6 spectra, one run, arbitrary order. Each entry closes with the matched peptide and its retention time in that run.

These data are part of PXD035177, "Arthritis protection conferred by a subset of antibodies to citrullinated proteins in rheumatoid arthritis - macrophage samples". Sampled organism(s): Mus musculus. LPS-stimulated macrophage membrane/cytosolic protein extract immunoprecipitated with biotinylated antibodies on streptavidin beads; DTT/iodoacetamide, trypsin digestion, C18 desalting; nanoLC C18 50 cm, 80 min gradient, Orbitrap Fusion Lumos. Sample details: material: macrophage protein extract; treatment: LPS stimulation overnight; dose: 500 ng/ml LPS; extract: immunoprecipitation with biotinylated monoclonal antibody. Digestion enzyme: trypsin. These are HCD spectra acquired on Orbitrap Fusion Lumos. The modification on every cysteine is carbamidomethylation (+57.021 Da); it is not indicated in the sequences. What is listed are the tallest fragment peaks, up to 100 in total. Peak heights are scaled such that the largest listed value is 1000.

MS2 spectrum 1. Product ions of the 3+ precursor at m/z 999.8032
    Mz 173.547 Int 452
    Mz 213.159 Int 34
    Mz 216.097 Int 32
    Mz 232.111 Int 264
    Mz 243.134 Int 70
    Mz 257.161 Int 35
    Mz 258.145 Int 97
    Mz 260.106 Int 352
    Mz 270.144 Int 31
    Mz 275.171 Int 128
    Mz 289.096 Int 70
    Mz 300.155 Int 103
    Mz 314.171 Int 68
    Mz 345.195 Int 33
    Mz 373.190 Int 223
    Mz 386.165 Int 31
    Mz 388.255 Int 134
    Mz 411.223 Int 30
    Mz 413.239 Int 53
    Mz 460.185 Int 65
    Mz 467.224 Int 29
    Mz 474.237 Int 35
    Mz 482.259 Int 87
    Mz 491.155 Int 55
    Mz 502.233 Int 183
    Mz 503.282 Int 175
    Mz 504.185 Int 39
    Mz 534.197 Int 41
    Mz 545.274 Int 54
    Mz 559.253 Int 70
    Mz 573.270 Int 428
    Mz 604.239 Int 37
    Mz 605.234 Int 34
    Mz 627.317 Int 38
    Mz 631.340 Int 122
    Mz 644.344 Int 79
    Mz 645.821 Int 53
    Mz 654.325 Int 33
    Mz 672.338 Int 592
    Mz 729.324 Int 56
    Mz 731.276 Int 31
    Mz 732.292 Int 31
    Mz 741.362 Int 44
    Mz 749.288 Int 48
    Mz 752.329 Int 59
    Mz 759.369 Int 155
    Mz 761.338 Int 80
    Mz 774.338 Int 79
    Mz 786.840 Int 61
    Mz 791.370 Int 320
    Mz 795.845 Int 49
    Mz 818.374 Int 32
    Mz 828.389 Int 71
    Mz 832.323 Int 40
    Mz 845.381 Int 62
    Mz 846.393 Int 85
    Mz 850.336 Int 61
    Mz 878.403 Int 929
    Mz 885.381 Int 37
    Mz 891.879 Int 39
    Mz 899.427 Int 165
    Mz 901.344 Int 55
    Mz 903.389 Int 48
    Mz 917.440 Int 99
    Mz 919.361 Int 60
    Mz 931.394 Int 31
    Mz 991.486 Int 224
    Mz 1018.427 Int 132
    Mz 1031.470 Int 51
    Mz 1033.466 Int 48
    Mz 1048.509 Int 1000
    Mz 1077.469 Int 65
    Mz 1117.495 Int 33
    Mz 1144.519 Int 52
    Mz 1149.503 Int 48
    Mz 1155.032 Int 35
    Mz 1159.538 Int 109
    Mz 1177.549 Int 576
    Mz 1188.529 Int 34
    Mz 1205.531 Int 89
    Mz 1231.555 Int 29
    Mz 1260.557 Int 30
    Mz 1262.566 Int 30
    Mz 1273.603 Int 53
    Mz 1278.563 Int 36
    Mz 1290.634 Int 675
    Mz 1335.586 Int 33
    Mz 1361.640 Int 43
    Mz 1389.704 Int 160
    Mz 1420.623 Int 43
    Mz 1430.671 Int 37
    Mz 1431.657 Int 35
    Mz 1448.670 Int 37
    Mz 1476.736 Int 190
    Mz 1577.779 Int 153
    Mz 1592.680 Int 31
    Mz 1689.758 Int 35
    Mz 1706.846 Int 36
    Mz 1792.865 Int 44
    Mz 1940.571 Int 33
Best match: CVIEAVSSACQSQTSVLEGLSCQDLQK
Assignment confidence: 99%
Identified fragments:
213.159	VI internal
216.097	QS internal
232.111	a2
243.134	IE internal
257.161	y2-H2O
258.145	y2-NH3
260.106	b2
275.171	y2
289.096	CQ internal
300.155	EAV internal
314.171	IEA internal
345.195	a3
373.190	b3
388.255	y3
413.239	VIEA internal
474.237	a4
491.155	SCQD internal
502.233	b4
503.282	y4
504.185	CQSQ internal
545.274	a5
573.270	b5
631.340	y5
644.344	a6
645.821	y11++
654.325	b6-H2O
672.338	b6
741.362	b7-H2O
759.369	b7
774.338	y6-NH3
791.370	y6
828.389	b8-H2O
878.403	y7
899.427	b9-H2O
917.440	b9
991.486	y8
1048.509	y9
1077.469	b10
1159.538	y10-H2O
1177.549	y10
1205.531	b11
1273.603	y11-NH3
1290.634	y11
1389.704	y12
1420.623	b13
1476.736	y13
1577.779	y14
1689.758	b16-H2O
1792.865	y16
Eluted at 58.2 min

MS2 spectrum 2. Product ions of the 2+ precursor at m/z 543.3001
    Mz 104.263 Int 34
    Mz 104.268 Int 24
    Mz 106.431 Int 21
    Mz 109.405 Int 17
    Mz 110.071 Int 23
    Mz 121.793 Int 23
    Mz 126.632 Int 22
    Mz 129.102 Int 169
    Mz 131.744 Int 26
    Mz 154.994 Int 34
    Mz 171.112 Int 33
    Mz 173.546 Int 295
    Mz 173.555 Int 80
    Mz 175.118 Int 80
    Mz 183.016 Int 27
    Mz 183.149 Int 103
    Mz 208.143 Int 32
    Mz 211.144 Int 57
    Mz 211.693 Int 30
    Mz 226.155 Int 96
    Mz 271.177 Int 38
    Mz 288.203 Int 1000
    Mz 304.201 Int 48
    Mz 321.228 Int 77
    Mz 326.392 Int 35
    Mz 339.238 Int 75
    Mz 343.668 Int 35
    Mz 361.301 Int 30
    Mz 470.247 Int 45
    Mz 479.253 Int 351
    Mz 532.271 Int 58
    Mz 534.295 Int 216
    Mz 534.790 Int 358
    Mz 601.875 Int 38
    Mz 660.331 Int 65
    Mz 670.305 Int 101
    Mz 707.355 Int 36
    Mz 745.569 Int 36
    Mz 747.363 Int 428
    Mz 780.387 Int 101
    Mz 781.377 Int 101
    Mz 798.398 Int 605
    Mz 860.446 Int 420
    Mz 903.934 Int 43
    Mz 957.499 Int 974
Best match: KPLSQEDLR
Assignment confidence: 99%
Identified fragments:
175.118	y1
183.149	PL-CO internal
208.143	b2-H2O
211.144	PL internal
226.155	b2
271.177	y2-NH3
288.203	y2
321.228	b3-H2O
339.238	b3
470.247	y8-H2O++
479.253	y8++
532.271	y4
534.295	parent-H2O++
534.790	parent-NH3++
660.331	y5
670.305	PLSQED internal
747.363	y6
780.387	b7-H2O
781.377	b7-NH3
798.398	b7
860.446	y7
957.499	y8
Eluted at 18.9 min

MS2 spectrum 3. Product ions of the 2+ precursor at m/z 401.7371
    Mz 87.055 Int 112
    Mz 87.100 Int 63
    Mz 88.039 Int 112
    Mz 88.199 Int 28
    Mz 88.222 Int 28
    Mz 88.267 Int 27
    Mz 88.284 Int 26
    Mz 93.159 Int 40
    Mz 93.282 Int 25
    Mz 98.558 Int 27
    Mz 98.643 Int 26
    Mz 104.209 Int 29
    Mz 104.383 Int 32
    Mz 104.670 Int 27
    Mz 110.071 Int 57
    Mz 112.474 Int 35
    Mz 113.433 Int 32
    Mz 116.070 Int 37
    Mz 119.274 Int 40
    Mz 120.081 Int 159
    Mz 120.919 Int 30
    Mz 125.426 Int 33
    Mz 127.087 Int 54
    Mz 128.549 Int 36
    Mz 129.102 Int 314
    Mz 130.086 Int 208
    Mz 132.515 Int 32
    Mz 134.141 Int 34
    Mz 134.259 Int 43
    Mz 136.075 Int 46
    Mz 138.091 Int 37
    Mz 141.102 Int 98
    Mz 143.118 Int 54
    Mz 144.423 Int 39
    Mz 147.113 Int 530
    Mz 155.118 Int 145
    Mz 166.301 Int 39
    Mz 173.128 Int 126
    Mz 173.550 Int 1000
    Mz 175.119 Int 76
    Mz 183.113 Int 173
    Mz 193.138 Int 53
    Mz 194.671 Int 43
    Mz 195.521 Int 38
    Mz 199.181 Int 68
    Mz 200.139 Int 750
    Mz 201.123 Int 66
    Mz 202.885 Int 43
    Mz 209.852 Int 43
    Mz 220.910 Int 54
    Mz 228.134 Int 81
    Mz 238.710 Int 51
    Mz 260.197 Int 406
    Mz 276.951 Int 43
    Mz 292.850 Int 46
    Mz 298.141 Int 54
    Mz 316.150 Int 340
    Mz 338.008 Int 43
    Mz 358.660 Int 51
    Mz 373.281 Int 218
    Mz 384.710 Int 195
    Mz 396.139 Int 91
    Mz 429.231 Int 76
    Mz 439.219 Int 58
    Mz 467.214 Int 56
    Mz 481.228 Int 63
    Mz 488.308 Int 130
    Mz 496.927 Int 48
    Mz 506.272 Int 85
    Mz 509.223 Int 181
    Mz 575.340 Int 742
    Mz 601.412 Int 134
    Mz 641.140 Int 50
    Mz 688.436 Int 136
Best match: NLSDLLK
Assignment confidence: 98%
Identified fragments:
87.055	a1
88.039	imm D
129.102	y1-H2O
130.086	y1-NH3
147.113	y1
200.139	a2
228.134	b2
260.197	y2
298.141	b3-NH3
316.150	LSD internal
373.281	y3
488.308	y4
575.340	y5
Eluted at 46.2 min

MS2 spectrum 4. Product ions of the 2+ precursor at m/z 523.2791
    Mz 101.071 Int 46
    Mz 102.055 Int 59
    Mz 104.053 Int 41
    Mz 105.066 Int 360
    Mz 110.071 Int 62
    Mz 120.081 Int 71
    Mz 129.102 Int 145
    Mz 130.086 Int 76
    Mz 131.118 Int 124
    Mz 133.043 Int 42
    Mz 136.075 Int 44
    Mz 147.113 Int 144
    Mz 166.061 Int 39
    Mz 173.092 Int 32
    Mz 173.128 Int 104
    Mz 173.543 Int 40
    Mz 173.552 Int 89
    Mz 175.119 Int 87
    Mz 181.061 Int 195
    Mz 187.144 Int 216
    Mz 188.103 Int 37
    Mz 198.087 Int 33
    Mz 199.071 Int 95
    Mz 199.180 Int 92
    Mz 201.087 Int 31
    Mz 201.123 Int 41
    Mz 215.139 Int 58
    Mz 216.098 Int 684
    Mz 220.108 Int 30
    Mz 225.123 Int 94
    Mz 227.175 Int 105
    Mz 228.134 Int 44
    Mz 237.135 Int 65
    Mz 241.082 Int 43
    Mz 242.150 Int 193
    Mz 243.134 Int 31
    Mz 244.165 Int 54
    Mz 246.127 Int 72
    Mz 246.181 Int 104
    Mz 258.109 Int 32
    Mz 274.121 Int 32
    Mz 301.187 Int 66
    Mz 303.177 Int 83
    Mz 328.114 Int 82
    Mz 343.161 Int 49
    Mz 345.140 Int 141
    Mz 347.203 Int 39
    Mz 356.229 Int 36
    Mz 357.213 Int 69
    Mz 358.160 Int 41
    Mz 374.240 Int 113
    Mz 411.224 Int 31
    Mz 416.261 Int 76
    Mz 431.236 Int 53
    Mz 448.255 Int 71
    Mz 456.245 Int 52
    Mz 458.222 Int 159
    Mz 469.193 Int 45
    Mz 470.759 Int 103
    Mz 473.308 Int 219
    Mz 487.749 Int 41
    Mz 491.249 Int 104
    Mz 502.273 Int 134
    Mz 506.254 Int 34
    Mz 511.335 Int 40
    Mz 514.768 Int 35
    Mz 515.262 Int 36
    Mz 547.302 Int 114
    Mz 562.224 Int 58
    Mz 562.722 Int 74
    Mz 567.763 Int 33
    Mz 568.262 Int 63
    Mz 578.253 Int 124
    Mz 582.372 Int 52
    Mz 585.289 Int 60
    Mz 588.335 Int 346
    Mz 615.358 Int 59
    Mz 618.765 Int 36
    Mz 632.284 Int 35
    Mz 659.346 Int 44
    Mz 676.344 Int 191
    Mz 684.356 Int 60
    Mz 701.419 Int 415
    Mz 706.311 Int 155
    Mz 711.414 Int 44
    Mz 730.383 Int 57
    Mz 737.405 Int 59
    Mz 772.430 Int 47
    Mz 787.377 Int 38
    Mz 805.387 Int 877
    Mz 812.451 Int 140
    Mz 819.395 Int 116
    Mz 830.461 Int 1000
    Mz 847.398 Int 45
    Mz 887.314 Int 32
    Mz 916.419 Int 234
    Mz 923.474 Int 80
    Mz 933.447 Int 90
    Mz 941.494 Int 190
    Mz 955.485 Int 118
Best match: SQELDVQVK
Assignment confidence: 99%
Identified fragments:
101.071	imm Q
102.055	imm E
129.102	y1-H2O
130.086	y1-NH3
147.113	y1
188.103	a2
198.087	b2-H2O
199.071	b2-NH3
216.098	b2
246.181	y2
328.114	b3-NH3
343.161	DVQ internal
345.140	b3
356.229	y3-H2O
357.213	y3-NH3
358.160	ELD internal
374.240	y3
456.245	LDVQ internal
458.222	b4
470.759	y8-H2O++
473.308	y4
514.768	parent-NH3++
588.335	y5
701.419	y6
812.451	y7-H2O
830.461	y7
941.494	y8-NH3
Likely interfering peptide: LQEEMLQR, 2+, precursor 523.77. Ions: y1 175.119, b2 242.150, y2 303.177, y3 416.261, y4 547.302, y5 676.344, y6 805.387, y7 933.447
Eluted at 29.3 min

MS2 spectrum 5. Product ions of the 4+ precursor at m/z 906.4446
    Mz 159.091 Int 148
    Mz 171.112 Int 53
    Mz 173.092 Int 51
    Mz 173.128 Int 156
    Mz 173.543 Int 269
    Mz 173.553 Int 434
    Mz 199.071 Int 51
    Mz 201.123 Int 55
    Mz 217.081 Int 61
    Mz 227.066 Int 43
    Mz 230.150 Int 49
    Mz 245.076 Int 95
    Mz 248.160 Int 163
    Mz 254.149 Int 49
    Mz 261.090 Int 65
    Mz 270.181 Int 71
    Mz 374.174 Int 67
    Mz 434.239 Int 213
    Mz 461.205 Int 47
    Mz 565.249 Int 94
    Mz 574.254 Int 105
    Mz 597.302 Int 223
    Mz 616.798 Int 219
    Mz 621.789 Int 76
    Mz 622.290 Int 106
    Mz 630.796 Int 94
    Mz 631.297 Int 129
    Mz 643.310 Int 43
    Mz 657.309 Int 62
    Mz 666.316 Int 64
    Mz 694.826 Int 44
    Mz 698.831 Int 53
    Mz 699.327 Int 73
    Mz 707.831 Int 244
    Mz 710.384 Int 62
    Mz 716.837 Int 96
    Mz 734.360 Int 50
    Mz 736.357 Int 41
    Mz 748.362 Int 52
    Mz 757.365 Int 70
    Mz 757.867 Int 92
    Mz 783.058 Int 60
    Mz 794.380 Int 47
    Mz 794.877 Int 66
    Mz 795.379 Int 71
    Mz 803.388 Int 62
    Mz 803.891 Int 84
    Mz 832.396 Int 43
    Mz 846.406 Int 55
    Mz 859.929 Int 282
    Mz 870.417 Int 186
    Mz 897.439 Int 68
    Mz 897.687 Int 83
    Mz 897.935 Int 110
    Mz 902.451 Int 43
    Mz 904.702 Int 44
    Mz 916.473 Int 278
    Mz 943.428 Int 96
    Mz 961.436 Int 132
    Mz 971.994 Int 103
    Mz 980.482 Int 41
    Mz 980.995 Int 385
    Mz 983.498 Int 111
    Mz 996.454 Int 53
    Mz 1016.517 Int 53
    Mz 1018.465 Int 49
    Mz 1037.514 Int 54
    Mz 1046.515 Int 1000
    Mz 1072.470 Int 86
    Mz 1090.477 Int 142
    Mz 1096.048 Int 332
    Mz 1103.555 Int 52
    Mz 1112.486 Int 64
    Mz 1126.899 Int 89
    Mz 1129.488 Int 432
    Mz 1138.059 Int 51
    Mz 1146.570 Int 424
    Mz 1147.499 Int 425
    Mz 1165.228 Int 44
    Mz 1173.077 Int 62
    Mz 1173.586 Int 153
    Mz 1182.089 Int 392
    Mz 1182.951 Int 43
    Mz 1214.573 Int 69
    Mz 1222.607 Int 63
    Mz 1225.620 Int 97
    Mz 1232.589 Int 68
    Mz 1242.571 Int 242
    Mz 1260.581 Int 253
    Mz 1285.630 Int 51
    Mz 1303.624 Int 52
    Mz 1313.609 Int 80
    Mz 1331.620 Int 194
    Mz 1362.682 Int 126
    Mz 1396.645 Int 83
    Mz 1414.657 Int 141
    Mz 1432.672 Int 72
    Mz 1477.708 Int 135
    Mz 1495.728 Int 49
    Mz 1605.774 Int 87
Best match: EDANFRLDEGLATVMELLQDHELLCIYWTK
Assignment confidence: 99%
Identified fragments:
159.091	imm W
171.112	GL internal
173.092	AT internal
173.128	TV-CO internal
201.123	TV internal
217.081	a2
227.066	b2-H2O
230.150	y2-H2O
245.076	b2
248.160	y2
261.090	ME internal
374.174	MEL internal
434.239	y3
461.205	TVME internal
565.249	b10-H2O++
574.254	b10++
597.302	y4
621.789	b11-H2O++
622.290	b11-H2O++ 13C
630.796	b11++
631.297	b11++ 13C
657.309	b12-H2O++
666.316	b12++
707.831	b13-H2O++
710.384	y5
716.837	b13++
757.365	b14-H2O++
757.867	b14-H2O++ 13C
794.380	y12-H2O++
794.877	y12-NH3++
795.379	y12-NH3++ 13C
803.388	y12++
803.891	y12++ 13C
846.406	b7
859.929	y13++
870.417	y6
916.473	y14++
943.428	b8-H2O
961.436	b8
971.994	y15-H2O++
980.995	y15++
983.498	y7
1037.514	y16-H2O++
1046.515	y16++
1072.470	b9-H2O
1090.477	b9
1096.048	y17++
1126.899	y28+++
1129.488	b10-H2O
1138.059	y18-NH3++
1146.570	y18++
1147.499	b10
1173.077	y19-H2O++
1173.586	y19-NH3++
1182.089	y19++
1225.620	y9
1232.589	a11
1242.571	b11-H2O
1260.581	b11
1303.624	a12
1313.609	b12-H2O
1331.620	b12
1362.682	y10
1414.657	b13-H2O
1432.672	b13
1477.708	y11
1605.774	y12
Eluted at 73.3 min

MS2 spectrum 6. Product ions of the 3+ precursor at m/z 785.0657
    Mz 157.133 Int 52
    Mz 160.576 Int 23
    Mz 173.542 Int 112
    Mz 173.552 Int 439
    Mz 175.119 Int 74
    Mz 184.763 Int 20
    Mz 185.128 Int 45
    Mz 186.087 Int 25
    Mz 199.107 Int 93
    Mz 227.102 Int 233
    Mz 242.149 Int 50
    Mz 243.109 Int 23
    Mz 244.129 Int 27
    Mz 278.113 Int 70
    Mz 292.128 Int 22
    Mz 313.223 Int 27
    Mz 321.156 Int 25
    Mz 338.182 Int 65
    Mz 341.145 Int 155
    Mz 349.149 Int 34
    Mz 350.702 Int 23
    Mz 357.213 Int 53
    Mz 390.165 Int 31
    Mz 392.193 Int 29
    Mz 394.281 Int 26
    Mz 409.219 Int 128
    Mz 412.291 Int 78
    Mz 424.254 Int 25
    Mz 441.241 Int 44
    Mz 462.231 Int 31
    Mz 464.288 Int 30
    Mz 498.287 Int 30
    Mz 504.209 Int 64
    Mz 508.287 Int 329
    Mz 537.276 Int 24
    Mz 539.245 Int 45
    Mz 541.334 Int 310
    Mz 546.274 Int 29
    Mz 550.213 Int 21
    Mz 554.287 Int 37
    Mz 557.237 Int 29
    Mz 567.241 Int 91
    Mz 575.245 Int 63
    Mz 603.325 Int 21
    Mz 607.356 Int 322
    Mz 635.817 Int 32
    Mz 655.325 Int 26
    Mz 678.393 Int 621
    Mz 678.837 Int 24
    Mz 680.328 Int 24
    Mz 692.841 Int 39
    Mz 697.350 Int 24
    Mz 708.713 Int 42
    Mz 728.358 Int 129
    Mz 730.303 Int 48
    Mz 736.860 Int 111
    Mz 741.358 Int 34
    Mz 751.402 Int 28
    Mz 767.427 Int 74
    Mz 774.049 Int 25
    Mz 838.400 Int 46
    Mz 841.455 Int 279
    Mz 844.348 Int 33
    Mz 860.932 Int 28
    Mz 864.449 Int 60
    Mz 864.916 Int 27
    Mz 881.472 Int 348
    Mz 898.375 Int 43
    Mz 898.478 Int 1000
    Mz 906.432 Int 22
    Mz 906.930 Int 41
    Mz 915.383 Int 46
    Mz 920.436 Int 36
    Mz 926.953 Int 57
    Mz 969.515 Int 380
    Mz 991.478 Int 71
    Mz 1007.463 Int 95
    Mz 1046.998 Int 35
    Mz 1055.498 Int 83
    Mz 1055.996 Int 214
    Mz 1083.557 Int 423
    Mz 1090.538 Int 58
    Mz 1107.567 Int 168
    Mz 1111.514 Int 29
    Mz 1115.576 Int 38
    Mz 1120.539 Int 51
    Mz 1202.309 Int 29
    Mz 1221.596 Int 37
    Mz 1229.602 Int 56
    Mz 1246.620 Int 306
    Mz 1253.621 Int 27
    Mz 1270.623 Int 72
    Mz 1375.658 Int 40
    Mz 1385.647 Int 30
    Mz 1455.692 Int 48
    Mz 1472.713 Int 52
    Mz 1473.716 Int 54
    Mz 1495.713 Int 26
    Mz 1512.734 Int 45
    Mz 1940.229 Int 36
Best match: ALKVEPENPEYNAGYAVVAYR
Assignment confidence: 99%
Identified fragments:
157.133	a2
175.119	y1
185.128	b2
186.087	NA internal
199.107	EP-CO internal
227.102	EP internal
243.109	NAG internal
278.113	YN internal
292.128	AGY internal
313.223	b3
321.156	y2-NH3
338.182	y2
341.145	PEN internal
349.149	YNA internal
357.213	KVE internal
390.165	PEY internal
392.193	y3-NH3
394.281	b4-H2O
409.219	y3
412.291	b4
441.241	b8++
504.209	NPEY internal
508.287	y4
541.334	b5
554.287	b10++
567.241	PENPE internal
575.245	PEYNA internal
607.356	y5
635.817	b11++
678.393	y6
692.841	b12++
728.358	b13++
730.303	PENPEY internal
736.860	y13++
767.427	b7
838.400	b15++
841.455	y7
864.449	b8-NH3
864.916	b16-H2O++
881.472	b8
898.478	y8
906.930	y16++
969.515	y9
1083.557	y10
1090.538	b10-NH3
1107.567	b10
1229.602	y11-NH3
1246.620	y11
1270.623	b11
1375.658	y12
1472.713	y13
1473.716	y13 13C
1495.713	b14-NH3
1512.734	b14
Eluted at 46.1 min